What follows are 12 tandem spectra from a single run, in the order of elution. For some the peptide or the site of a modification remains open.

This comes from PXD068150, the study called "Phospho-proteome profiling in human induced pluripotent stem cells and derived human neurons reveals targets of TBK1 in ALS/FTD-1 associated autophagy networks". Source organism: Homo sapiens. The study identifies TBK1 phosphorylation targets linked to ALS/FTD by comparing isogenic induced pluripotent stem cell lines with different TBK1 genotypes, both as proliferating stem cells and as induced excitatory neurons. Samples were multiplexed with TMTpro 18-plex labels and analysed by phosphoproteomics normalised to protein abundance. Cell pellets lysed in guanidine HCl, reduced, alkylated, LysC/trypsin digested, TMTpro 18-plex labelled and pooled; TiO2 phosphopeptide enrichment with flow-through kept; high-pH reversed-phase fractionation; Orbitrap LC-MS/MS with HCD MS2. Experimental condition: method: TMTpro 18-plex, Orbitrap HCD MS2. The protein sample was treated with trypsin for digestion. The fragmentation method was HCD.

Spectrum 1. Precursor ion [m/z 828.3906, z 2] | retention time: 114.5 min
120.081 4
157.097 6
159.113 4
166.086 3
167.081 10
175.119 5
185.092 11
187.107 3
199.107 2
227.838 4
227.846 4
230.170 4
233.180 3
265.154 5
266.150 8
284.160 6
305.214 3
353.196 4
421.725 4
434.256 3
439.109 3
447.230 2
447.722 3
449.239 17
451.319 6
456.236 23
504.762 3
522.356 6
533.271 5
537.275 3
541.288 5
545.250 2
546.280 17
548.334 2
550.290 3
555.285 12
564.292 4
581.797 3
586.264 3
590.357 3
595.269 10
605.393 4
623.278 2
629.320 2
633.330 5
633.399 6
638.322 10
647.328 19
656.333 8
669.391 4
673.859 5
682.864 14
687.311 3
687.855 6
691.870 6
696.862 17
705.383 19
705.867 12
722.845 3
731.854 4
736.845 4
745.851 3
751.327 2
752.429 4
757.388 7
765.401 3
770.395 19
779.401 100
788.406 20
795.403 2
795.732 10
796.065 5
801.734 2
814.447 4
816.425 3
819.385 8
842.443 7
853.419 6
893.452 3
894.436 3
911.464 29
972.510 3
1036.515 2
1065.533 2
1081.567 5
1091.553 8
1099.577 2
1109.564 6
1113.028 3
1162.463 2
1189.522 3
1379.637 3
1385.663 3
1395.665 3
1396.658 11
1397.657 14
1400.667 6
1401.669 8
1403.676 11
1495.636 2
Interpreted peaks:
166.086: y1
265.154: y2
449.239: y4
550.290: y5
434.256: b1
590.357: b2
705.383: b3
842.443: b4
745.851: b10²⁺
853.419: y8-H3PO4
911.464: b5-H3PO4
456.236: b5-H3PO4²⁺
504.762: b6-H3PO4²⁺
1109.564: b7-H3PO4
1189.522: b7-H2O
555.285: b7-H3PO4²⁺
595.269: b7-H2O²⁺
687.311: b9-H2O²⁺
696.862: b10-H3PO4²⁺
736.845: b10-H2O²⁺
814.447: a4
779.401: p-H3PO4²⁺
819.385: p-H2O²⁺
157.097: int. PS-CO
159.113: int. SV-CO
167.081: int. PS-H2O
185.092: int. PS
187.107: int. SV
199.107: int. PT
266.150: int. PSV-H2O
284.160: int. PSV
120.081: imm. F
305.214: cleaved tag
Likeliest peptide: [+304.2071]-ERDHS[+79.9663]PTPSVF
Probability correct: 0.99
Mass error: -0.6 ppm
Peptide ends: one end was not made by the enzyme

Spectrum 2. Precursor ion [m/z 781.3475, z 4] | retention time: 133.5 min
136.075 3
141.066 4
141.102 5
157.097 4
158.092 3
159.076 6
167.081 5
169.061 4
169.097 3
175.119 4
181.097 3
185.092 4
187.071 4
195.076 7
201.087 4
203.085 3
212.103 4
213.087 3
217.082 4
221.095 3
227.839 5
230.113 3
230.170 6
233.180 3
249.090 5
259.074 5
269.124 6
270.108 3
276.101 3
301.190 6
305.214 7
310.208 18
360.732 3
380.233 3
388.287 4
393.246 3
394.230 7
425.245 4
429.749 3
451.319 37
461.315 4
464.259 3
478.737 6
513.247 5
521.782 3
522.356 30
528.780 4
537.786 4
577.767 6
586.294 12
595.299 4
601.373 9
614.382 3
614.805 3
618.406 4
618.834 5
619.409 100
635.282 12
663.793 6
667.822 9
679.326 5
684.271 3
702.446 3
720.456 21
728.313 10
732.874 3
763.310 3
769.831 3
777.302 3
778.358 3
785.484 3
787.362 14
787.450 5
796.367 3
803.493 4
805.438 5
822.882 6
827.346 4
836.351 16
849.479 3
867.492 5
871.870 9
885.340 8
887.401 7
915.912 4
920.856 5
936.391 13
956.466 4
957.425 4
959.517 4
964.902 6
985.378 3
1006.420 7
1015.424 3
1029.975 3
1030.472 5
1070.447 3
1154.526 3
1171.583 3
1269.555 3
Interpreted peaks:
451.319: y1
522.356: y2
619.409: y3
310.208: y3²⁺
720.456: y4
360.732: y4²⁺
867.492: y5
461.315: b1
956.466: b5
478.737: b5²⁺
702.446: y4-H2O
803.493: y5-CH4SO
849.479: y5-H2O
425.245: y5-H2O²⁺
601.373: b3-H3PO4
301.190: b3-H3PO4²⁺
787.450: b4-H3PO4
394.230: b4-H3PO4²⁺
429.749: b5-H3PO4²⁺
513.247: b6-H2O²⁺
1154.526: b7-H2O
537.786: b7-H3PO4²⁺
577.767: b7-H2O²⁺
1269.555: b8-H2O
595.299: b8-H3PO4²⁺
635.282: b8-H2O²⁺
663.793: b9-H2O²⁺
728.313: b10-H2O²⁺
796.367: b12-H3PO4²⁺
836.351: b12-H2O²⁺
871.870: b13-H2O²⁺
936.391: b14-H2O²⁺
964.902: b15-H2O²⁺
1015.424: b16-H3PO4²⁺
141.066: int. AS-H2O
141.102: int. PA-CO
159.076: int. AS
169.061: int. GE-H2O
169.097: int. PA
187.071: int. GE
201.087: int. AE
217.082: int. SE
221.095: int. M[+15.9949]T-CO
249.090: int. M[+15.9949]T
276.101: int. QM[+15.9949]
305.214: cleaved tag
Likeliest peptide: [+304.2071]-RAS[+79.9663]WASEN[+0.9840]GETDAEGT[+79.9663]QM[+15.9949]TPAK[+304.2071]
Probability correct: 0.90
Mass error: +0.4 ppm

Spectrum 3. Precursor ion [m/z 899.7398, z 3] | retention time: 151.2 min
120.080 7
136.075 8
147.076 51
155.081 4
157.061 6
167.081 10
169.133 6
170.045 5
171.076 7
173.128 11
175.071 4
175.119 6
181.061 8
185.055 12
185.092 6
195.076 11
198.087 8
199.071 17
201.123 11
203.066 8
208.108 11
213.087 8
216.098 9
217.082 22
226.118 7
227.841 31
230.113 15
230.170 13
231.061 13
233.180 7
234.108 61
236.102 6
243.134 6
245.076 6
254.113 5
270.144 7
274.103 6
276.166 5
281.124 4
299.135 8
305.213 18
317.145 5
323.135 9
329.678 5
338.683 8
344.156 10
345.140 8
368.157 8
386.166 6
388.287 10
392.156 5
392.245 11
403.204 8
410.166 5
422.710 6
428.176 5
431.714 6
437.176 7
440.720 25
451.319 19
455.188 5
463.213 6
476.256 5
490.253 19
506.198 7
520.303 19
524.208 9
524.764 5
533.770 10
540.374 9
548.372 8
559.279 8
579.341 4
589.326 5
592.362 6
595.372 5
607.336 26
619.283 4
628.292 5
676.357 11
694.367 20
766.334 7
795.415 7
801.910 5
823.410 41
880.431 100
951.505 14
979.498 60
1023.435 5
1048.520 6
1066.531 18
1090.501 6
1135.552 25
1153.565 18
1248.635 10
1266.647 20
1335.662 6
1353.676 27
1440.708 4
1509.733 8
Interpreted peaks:
147.076: y1
234.108: y2
463.213: y4
1090.501: y10
392.245: b1
520.303: b2
607.336: b3
694.367: b4
823.410: b5
880.431: b6
979.498: b7
1066.531: b8
1153.565: b9
1266.647: b10
1353.676: b11
1440.708: b12
216.098: y2-H2O
217.082: y2-NH3
344.156: y3-H2O
345.140: y3-NH3
589.326: b3-H2O
676.357: b4-H2O
1048.520: b8-H2O
1135.552: b9-H2O
1248.635: b10-H2O
1335.662: b11-H2O
1509.733: b13-H3PO4
579.341: a3
795.415: a5
951.505: a7
157.061: int. SS-H2O
167.081: int. PS-H2O
173.128: int. SL-CO
175.071: int. SS
185.092: int. PS
201.123: int. SL
230.113: int. TQ
243.134: int. LE
274.103: int. SEG
281.124: int. PSN-H2O
299.135: int. PSN
317.145: int. TQS
386.166: int. PSNS
628.292: int. PSNSLE
305.213: cleaved tag
Likeliest peptide: [+304.2071]-SQSSEGVSSLSSS[+79.9663]PSNSLETQSQ
Probability correct: 0.85
Alternatives: [+304.2071]-SQSSEGVSSLSSSPSNS[+79.9663]LETQSQ (confidence 0.05)
Mass error: -0.4 ppm
Peptide ends: one end was not made by the enzyme

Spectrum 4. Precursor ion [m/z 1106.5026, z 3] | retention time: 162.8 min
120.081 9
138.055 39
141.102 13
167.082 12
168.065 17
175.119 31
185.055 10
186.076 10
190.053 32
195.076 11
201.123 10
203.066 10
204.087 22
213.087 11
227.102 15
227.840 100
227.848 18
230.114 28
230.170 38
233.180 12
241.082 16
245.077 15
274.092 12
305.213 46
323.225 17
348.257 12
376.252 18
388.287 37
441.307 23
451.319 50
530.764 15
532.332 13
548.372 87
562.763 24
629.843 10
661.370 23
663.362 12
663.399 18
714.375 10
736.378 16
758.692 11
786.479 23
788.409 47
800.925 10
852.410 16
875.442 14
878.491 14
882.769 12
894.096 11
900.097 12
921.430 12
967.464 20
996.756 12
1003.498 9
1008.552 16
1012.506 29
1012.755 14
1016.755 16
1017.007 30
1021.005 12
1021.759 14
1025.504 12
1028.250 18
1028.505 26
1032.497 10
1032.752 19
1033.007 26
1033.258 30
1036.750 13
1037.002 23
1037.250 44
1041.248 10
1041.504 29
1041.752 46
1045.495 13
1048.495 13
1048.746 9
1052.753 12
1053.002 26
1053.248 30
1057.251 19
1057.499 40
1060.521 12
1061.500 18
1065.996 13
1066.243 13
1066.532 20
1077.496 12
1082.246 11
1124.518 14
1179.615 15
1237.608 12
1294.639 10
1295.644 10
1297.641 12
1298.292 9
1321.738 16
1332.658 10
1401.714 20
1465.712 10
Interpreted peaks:
451.319: y1
548.372: y2
663.399: y3
878.491: y5
376.252: b1
736.378: b5
967.464: b8
1066.532: b9
1179.615: b10
1294.639: b11
348.257: a1
305.213: cleaved tag
1295.644: b11 isotope
Likeliest peptide: [+304.2071]-ATGSDSSGVIDLTM[+15.9949]DDEES[+79.9663]GASQDPK[+304.2071] at M+1
Probability correct: 0.65
Alternatives: [+304.2071]-ATGSDSSGVIDLT[+79.9663]M[+15.9949]DDEESGASQDPK[+304.2071] at M+1 (confidence 0.20)

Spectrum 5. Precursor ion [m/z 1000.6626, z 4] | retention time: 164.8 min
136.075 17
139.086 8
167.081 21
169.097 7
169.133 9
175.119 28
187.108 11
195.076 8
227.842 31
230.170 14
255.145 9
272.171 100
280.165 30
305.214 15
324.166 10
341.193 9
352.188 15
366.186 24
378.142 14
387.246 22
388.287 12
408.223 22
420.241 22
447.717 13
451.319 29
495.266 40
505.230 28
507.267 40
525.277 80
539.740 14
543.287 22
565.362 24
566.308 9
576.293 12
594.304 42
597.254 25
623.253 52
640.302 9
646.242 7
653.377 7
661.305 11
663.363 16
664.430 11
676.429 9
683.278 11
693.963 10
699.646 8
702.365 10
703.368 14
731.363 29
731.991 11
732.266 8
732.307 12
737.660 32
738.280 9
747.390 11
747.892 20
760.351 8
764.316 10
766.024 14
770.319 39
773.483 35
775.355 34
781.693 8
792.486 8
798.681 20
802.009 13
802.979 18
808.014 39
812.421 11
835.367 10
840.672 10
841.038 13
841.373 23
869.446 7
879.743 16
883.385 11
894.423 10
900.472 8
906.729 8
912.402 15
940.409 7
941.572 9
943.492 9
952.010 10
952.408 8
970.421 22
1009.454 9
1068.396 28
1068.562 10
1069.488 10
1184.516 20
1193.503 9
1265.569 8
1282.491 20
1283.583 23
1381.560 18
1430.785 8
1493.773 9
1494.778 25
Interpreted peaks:
175.119: y1
272.171: y2
623.253: y5
738.280: y6
1068.396: y9
1282.491: y11
1381.560: y12
420.241: b1
507.267: b2
594.304: b3
731.363: b4
366.186: b4²⁺
894.423: b5
447.717: b5²⁺
1009.454: b6
505.230: b6²⁺
646.242: b8²⁺
732.266: b10²⁺
802.979: b15³⁺
840.672: b16³⁺
255.145: y2-NH3
341.193: y3-H3PO4
525.277: y5-H3PO4
640.302: y6-H3PO4
883.385: y8-H3PO4
970.421: y9-H3PO4
1069.488: y10-H3PO4
1184.516: y11-H3PO4
1283.583: y12-H3PO4
732.307: y13-NH3²⁺
576.293: b3-H2O
539.740: b7-H3PO4²⁺
1193.503: b8-H3PO4
597.254: b8-H3PO4²⁺
683.278: b10-H3PO4²⁺
566.308: a3
703.368: a4
169.097: int. VS-H2O
187.108: int. VS
136.075: imm. Y
305.214: cleaved tag
Likeliest peptide: [+304.2071]-DSSHYDS[+79.9663]DGDK[+304.2071]S[+79.9663]DDNLVVDVSNEDPSS[+79.9663]PR
Probability correct: 0.95
Mass error: -1.3 ppm

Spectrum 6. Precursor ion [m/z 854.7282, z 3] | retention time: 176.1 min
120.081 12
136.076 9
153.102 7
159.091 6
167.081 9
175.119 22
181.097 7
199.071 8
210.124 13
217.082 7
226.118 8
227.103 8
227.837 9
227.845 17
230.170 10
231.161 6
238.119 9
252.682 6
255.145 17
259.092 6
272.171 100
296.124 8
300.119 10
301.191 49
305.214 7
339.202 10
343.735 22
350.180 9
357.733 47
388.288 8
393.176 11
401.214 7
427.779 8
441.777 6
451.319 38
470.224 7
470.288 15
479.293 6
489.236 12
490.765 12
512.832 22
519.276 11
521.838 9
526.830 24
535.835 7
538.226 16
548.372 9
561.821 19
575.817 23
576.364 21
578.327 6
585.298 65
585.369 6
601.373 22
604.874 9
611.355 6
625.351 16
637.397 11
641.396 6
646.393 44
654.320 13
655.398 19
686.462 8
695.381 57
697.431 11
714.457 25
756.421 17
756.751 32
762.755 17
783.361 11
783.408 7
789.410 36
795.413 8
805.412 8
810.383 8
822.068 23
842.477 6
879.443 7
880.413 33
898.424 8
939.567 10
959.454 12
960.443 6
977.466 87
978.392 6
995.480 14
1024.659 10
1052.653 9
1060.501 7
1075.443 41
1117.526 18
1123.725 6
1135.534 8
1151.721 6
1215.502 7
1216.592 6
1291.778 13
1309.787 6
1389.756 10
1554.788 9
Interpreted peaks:
175.119: y1
272.171: y2
401.214: y3
585.298: y5
978.392: y8
1075.443: y9
538.226: y9²⁺
231.161: b1²⁺
350.180: b3²⁺
490.765: b6²⁺
519.276: b7²⁺
575.817: b8²⁺
625.351: b9²⁺
255.145: y2-NH3
654.320: y6-H3PO4
783.361: y7-H3PO4
880.413: y8-H3PO4
977.466: y9-H3PO4
489.236: y9-H3PO4²⁺
1215.502: y11-H3PO4
601.373: b3-H3PO4
301.191: b3-H3PO4²⁺
714.457: b4-H3PO4
795.413: b4-NH3
357.733: b4-H3PO4²⁺
441.777: b6-H3PO4²⁺
939.567: b7-H3PO4
470.288: b7-H3PO4²⁺
1052.653: b8-H3PO4
526.830: b8-H3PO4²⁺
1151.721: b9-H3PO4
576.364: b9-H3PO4²⁺
604.874: b10-H3PO4²⁺
1389.756: b11-H3PO4
695.381: b11-H3PO4²⁺
822.068: p-H3PO4³⁺
199.071: int. SE-H2O
217.082: int. SE
226.118: int. PAG
227.103: int. PE
339.202: int. LPAG
305.214: cleaved tag
Likeliest peptide: [+304.2071]-RAS[+79.9663]LPAGLVGT[+79.9663]PPES[+79.9663]PSEPR
Probability correct: 0.98
Mass error: -1.0 ppm

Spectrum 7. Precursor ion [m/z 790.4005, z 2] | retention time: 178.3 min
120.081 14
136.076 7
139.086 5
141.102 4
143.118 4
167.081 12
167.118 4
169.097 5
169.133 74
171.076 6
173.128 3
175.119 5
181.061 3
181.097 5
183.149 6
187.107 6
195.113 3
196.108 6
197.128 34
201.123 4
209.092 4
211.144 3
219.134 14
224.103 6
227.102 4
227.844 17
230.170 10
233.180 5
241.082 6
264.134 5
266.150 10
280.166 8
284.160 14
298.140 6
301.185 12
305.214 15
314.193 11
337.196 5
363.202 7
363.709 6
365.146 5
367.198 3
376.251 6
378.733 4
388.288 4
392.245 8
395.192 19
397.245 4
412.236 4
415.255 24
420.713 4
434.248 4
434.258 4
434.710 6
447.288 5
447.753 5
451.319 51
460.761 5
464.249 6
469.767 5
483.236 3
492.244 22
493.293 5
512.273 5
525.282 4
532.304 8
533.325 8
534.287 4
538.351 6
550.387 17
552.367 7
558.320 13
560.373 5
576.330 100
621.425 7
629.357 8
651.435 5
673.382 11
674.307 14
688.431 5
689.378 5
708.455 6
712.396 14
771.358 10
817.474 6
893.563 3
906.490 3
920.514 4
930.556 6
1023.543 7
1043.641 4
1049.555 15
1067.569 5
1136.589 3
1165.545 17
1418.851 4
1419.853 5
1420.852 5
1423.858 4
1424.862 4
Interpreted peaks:
219.134: y2
415.255: y4
906.490: y9
392.245: b1
493.293: b2
674.307: b3
771.358: b4
1165.545: b8
201.123: y2-H2O
397.245: y4-H2O
576.330: b3-H3PO4
673.382: b4-H3PO4
1067.569: b8-H3PO4
266.150: int. PPA
284.160: int. PVS
298.140: int. PAE
363.202: int. PPPA
395.192: int. PPAE
492.244: int. PPPAE
305.214: cleaved tag
Likeliest peptide: [+304.2071]-STT[+79.9663]PPPAEPVSL
Probability correct: 0.98
Mass error: -0.2 ppm
Peptide ends: one end was not made by the enzyme

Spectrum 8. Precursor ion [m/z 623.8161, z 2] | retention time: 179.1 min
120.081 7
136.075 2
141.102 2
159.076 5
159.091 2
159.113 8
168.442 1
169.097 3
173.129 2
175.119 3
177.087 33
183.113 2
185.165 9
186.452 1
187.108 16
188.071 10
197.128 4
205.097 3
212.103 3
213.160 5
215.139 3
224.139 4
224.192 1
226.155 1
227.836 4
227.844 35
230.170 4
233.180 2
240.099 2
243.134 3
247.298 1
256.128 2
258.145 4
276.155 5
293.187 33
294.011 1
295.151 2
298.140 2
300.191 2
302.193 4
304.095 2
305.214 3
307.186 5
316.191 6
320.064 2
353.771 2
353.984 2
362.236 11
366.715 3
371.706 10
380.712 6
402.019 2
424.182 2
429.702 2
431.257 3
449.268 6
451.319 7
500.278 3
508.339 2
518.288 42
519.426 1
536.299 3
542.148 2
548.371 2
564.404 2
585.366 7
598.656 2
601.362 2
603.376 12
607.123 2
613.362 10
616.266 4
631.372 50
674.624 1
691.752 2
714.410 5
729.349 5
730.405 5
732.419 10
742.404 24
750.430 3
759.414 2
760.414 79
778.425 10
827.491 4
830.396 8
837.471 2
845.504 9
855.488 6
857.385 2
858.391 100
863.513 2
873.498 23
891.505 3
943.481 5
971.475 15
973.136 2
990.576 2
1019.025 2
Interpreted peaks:
177.087: y2
276.155: y3
362.236: b1
449.268: b2
616.266: b3
729.349: b4
858.391: b5
971.475: b6
159.076: y2-H2O
258.145: y3-H2O
431.257: b2-H2O
760.414: b5-H3PO4
873.498: b6-H3PO4
830.396: a5
943.481: a6
159.113: int. VS-CO
169.097: int. VS-H2O
185.165: int. IV-CO
187.108: int. VS
213.160: int. IV
215.139: int. LE-CO
243.134: int. LE
300.191: int. IVS
305.214: cleaved tag
Likeliest peptide: [+304.2071]-GSS[+79.9663]LEIVSA
Probability correct: 0.98
Mass error: -0.2 ppm
Peptide ends: one end was not made by the enzyme

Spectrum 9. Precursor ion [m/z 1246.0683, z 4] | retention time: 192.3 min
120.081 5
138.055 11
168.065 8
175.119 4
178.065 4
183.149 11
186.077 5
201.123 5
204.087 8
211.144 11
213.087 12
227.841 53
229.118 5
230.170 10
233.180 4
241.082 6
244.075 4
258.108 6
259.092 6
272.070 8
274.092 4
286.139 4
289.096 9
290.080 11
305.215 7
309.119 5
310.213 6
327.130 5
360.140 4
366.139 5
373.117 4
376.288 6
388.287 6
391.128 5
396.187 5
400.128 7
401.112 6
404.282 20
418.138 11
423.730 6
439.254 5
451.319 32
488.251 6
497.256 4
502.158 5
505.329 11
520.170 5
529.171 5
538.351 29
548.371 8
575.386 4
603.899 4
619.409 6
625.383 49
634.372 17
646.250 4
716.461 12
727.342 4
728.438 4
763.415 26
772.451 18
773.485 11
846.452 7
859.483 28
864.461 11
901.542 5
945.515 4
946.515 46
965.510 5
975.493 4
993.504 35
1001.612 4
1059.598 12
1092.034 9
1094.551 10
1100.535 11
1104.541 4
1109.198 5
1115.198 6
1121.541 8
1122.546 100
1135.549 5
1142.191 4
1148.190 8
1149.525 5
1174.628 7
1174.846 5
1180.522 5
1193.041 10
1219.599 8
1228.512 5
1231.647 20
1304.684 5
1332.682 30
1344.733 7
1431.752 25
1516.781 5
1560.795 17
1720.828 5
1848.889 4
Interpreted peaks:
451.319: y1
538.351: y2
625.383: y3
772.451: y4
859.483: y5
946.515: y6
1059.598: y7
1174.628: y8
1231.647: y9
1344.733: y10
1516.781: y12
1149.525: y20²⁺
1193.041: y21²⁺
404.282: b1
505.329: b2
634.372: b3
763.415: b4
864.461: b5
993.504: b6
1122.546: b7
1219.599: b8
1332.682: b9
1431.752: b10
1560.795: b11
1720.828: b12
1848.889: b13
1100.535: y20-H3PO4²⁺
846.452: b5-H2O
975.493: b6-H2O
1104.541: b7-H2O
376.288: a1
965.510: a6
1094.551: a7
1304.684: a9
183.149: int. PI-CO
201.123: int. IS
211.144: int. PI
229.118: int. VE
241.082: int. EE-H2O
258.108: int. QE
259.092: int. EE
272.070: int. EC[+57.0215]-H2O
286.139: int. GDL
289.096: int. C[+57.0215]Q
290.080: int. EC[+57.0215]
310.213: int. PIV
360.140: int. TEE
373.117: int. C[+57.0215]ET-H2O
391.128: int. C[+57.0215]ET
400.128: int. EC[+57.0215]Q-H2O
418.138: int. EC[+57.0215]Q
439.254: int. EPIV
520.170: int. EC[+57.0215]ET
727.342: int. PIVEC[+57.0215]Q
120.081: imm. F
305.215: cleaved tag
Likeliest peptide: [+304.2071]-VTEETEEPIVEC[+57.0215]QEC[+57.0215]ETEVSPS[+79.9663]QTGGSSGDLGDISSFSSK[+304.2071] at M+1
Probability correct: 0.25
Alternatives: [+304.2071]-VTEETEEPIVEC[+57.0215]QEC[+57.0215]ETEVSPSQTGGS[+79.9663]SGDLGDISSFSSK[+304.2071] at M+1 (confidence 0.20); [+304.2071]-VTEETEEPIVEC[+57.0215]QEC[+57.0215]ETEVSPSQTGGSS[+79.9663]GDLGDISSFSSK[+304.2071] at M+1 (confidence 0.20); [+304.2071]-VTEETEEPIVEC[+57.0215]QEC[+57.0215]ETEVSPSQT[+79.9663]GGSSGDLGDISSFSSK[+304.2071] at M+1 (confidence 0.15)

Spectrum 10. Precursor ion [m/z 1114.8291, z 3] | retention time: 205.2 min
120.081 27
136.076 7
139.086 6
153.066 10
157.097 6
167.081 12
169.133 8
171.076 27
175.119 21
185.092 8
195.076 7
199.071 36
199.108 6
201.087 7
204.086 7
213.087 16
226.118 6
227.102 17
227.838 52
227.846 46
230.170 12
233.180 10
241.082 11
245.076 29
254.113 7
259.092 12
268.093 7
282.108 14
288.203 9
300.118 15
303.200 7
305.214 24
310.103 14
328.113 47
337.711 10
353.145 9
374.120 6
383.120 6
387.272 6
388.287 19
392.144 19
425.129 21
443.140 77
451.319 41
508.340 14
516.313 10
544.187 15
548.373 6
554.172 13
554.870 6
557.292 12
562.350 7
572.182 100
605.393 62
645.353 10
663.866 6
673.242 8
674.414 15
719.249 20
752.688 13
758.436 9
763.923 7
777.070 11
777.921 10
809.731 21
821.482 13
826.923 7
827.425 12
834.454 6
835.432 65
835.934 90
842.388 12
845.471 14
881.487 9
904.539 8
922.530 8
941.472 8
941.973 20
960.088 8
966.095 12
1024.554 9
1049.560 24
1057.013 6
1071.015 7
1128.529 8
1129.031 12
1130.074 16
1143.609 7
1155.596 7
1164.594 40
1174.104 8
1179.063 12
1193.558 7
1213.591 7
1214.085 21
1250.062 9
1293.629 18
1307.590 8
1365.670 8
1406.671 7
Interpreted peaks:
175.119: y1
288.203: y2
387.272: y3
516.313: y4
645.353: y5
758.436: y6
845.471: y7
1049.560: y9
120.081: imm. F
305.214: cleaved tag
Likeliest peptide: [+304.2071]-AVEDPDEEDEDNTSEAENGFSLEEVLR
Probability correct: 0.75

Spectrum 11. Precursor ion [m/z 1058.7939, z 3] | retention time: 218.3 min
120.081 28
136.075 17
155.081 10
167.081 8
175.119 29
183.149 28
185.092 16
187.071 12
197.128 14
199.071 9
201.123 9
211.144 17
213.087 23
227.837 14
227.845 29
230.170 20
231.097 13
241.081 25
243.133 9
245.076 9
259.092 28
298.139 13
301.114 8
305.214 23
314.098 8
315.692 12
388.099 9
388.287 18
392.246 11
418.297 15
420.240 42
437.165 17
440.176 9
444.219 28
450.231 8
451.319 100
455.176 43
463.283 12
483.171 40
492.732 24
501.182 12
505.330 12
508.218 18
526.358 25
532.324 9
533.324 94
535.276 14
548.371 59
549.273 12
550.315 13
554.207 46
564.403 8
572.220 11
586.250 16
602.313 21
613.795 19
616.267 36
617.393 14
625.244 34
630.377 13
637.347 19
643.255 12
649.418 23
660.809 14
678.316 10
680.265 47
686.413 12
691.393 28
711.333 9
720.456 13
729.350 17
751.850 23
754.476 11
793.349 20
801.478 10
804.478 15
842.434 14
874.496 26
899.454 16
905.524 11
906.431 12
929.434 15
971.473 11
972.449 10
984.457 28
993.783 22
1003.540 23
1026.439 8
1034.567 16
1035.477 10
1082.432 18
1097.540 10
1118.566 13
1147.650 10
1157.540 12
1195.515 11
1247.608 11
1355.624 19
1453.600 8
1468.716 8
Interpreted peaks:
451.319: y1
548.371: y2
899.454: y5
450.231: y5²⁺
392.246: b1
463.283: b2
550.315: b3
637.347: b4
1082.432: b7
1195.515: b8
1453.600: b10
617.393: y3-H3PO4
801.478: y5-H3PO4
984.457: b7-H3PO4
1097.540: b8-H3PO4
1355.624: b10-H3PO4
1468.716: b11-H3PO4
136.075: imm. Y
305.214: cleaved tag
Likeliest peptide: [+304.2071]-SASSYS[+79.9663]DIEEIATPDS[+79.9663]SAPSS[+79.9663]PK[+304.2071]
Probability correct: 0.35
Alternatives: [+304.2071]-SASSYS[+79.9663]DIEEIAT[+79.9663]PDSSAPSS[+79.9663]PK[+304.2071] (confidence 0.25); [+304.2071]-SASSYS[+79.9663]DIEEIATPDSS[+79.9663]APSS[+79.9663]PK[+304.2071] (confidence 0.25)

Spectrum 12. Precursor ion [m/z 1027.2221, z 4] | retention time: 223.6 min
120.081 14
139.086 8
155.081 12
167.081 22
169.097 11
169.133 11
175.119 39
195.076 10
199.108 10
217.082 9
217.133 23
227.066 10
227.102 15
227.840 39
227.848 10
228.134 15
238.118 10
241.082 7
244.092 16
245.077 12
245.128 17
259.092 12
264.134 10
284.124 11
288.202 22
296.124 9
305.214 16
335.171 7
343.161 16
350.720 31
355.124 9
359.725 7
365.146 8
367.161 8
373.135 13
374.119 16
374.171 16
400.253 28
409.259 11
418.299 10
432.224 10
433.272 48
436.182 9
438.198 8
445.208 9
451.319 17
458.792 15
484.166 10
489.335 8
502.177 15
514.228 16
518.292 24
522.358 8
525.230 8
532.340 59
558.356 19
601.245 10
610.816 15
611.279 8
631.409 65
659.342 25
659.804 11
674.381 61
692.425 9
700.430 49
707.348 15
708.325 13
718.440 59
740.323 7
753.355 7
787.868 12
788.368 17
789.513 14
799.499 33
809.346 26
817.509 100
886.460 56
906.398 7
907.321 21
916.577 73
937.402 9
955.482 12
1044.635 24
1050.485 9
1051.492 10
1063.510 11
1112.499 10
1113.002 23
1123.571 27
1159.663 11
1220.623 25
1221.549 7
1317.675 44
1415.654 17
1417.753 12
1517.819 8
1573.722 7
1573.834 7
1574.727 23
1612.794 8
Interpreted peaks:
175.119: y1
288.202: y2
518.292: y4
674.381: y6
886.460: y8
1221.549: y11
611.279: y11²⁺
659.804: y12²⁺
1415.654: y13
708.325: y13²⁺
433.272: b1
532.340: b2
631.409: b3
718.440: b4
817.509: b5
916.577: b6
1044.635: b7
1159.663: b8
1417.753: b10
1573.834: b12
955.482: y9-H3PO4
1123.571: y11-H3PO4
1220.623: y12-H3PO4
610.816: y12-H3PO4²⁺
1317.675: y13-H3PO4
659.342: y13-H3PO4²⁺
700.430: b4-H2O
799.499: b5-H2O
789.513: a5
169.097: int. PA
199.108: int. PE-CO
217.082: int. DE-CO
217.133: int. PF-CO
227.066: int. DE-H2O
227.102: int. PE
228.134: int. VQ
241.082: int. EE-H2O
244.092: int. QD
245.077: int. DE
245.128: int. PF
259.092: int. EE
343.161: int. VQD
355.124: int. QDE-H2O
373.135: int. QDE
374.119: int. DEE
374.171: int. PFE
445.208: int. PFEA
502.177: int. QDEE
120.081: imm. F
305.214: cleaved tag
Likeliest peptide: [+304.2071]-QVVSVVQDEEVGLPFEAS[+79.9663]PES[+79.9663]PPPAS[+79.9663]PDGVTEIR
Probability correct: 0.85
Mass error: +0.2 ppm